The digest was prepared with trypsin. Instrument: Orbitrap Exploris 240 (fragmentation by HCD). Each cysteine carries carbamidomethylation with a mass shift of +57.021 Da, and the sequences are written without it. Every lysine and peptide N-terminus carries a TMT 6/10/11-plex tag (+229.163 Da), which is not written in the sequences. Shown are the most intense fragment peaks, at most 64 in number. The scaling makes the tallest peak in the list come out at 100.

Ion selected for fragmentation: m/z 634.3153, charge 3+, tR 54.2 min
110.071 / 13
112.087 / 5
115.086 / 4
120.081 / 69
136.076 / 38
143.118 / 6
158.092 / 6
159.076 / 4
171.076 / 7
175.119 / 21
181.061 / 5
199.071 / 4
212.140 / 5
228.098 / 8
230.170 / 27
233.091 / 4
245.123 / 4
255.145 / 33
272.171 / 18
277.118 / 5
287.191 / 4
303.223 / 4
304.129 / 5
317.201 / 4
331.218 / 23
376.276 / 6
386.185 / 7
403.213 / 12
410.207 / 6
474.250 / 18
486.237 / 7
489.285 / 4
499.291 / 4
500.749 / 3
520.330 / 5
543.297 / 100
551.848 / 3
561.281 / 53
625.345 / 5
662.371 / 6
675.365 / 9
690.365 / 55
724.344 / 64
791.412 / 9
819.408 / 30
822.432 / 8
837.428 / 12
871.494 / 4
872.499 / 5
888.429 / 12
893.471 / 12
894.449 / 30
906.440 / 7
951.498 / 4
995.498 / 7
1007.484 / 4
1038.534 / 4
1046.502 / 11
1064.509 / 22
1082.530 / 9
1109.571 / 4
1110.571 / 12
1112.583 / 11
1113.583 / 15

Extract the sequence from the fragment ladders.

The precursor, m/z 634.3153 with charge state 3+, has neutral mass 1899.924 Da.

The y ladder begins at 19.018 (water plus a proton) and is read from the C-terminus:
y1 175.119: +156.101 = R
y2 272.171: +97.052 = P
y3 403.213: +131.042 = M
y4 474.250: +71.037 = A
y5 561.281: +87.031 = S
y6 724.344: +163.063 = Y
y7 837.428: +113.084 = L/I
y8 894.449: +57.021 = G
y9 995.498: +101.049 = T
y10 1082.530: +87.032 = S
What is left from the last y ion to MH+: 818.40 = an unassigned stretch

Start at 1.007 (a proton) and follow the b series from the N-terminus:
b1 331.218: +330.211 = T with the terminal +229.16
b3 543.297: +212.079 = maybe D + P; order not shown
b4 690.365: +147.068 = F
b5 819.408: +129.043 = E
b6 906.440: +87.032 = S
b7 1007.484: +101.044 = T
b8 1064.509: +57.025 = G

Reading, N- to C-terminus: T{212.079}FESTGLYSAMPR (unresolved stretches are given as masses). Each L may be isoleucine.

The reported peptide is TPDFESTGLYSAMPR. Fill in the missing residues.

- PD: calculated 212.080, observed 212.079
Its calculated mass is 1899.924 Da, and the precursor gives 1899.924.

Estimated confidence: near certain
Assignments: 112.087: imm(R-NH3) | 120.081: imm(F) | 136.076: imm(Y) | 158.092: y1-NH3 | 159.076: internal TG | 175.119: y1 | 230.170: whole tag | 255.145: y2-NH3 | 272.171: y2 | 277.118: internal FE | 303.223: a1 | 331.218: b1 | 386.185: y3-NH3 | 403.213: y3 | 474.250: y4 | 543.297: b3 | 561.281: y5 | 662.371: a4 | 690.365: b4 | 724.344: y6 | 791.412: a5 | 819.408: b5 | 837.428: y7 | 888.429: b6-H2O | 894.449: y8 | 906.440: b6 | 995.498: y9 | 1007.484: b7 | 1046.502: b8-H2O | 1064.509: b8 | 1082.530: y10